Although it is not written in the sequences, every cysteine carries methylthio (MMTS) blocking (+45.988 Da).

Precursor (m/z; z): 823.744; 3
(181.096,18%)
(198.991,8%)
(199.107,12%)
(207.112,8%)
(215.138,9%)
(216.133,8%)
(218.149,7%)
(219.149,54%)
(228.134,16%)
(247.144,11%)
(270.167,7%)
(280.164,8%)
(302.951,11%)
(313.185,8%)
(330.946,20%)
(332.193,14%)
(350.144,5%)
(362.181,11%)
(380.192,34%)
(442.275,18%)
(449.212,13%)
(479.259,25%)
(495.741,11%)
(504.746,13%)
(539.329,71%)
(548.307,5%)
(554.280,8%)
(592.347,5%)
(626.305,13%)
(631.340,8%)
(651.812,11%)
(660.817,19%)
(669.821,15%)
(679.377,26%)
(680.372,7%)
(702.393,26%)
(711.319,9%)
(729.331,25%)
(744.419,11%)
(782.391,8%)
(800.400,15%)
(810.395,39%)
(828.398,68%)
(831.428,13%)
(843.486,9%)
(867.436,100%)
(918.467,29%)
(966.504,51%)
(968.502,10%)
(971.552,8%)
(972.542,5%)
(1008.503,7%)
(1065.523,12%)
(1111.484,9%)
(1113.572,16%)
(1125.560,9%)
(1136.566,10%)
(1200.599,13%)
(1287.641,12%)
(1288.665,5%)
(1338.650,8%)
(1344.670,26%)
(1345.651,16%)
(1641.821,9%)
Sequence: ELHPDHVPTVGSSFVGMSLFNAK
ID confidence: almost certain
Calculated monoisotopic mass: 2468.2158 Da
Cleavages seen: 14 of 22
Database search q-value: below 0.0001
Protein match: Squalene epoxidase ERG1 (ERG1, P32476)
Assigned peaks:
* 218.15 = y2 +AK
* 332.19 = y3 +N
* 479.26 = y4 +F
* 592.35 = y5 +L
* 679.38 = y6 +S
* 867.44 = y8 +GM
* 966.50 = y9 +V
* 1113.57 = y10 +F
* 1200.60 = y11 +S
* 1287.64 = y12 +S
* 1344.67 = y13 +G
* 1641.82 = y16 +PTV
* 380.19 = b3 +ELH
* 729.33 = b6 +PDH
* 828.40 = b7 +V
* 1125.56 = b10 +PTV
* 362.18 = b3-H2O
* 711.32 = b6-H2O
* 810.40 = b7-H2O
* 504.75 = b9-H2O++
* 554.28 = b10-H2O++
* 626.31 = b12-H2O++
* 1338.65 = b13-H2O
* 669.82 = b13-H2O++
* 215.14 = a2
* 800.40 = a7
* 181.10 = internal PT-H2O
* 199.11 = internal PT
* 219.15 = internal FV-CO
* 247.14 = internal FV
* 350.14 = internal HPD
* 449.21 = internal PDHV

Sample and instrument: Organism(s): Saccharomyces cerevisiae. Experimental condition: material: whole cell lysate, affinity pulldown eluate; medium: YPD; time: mid-exponential phase. The enzyme used for digestion was trypsin. The peptides were measured on Q Exactive.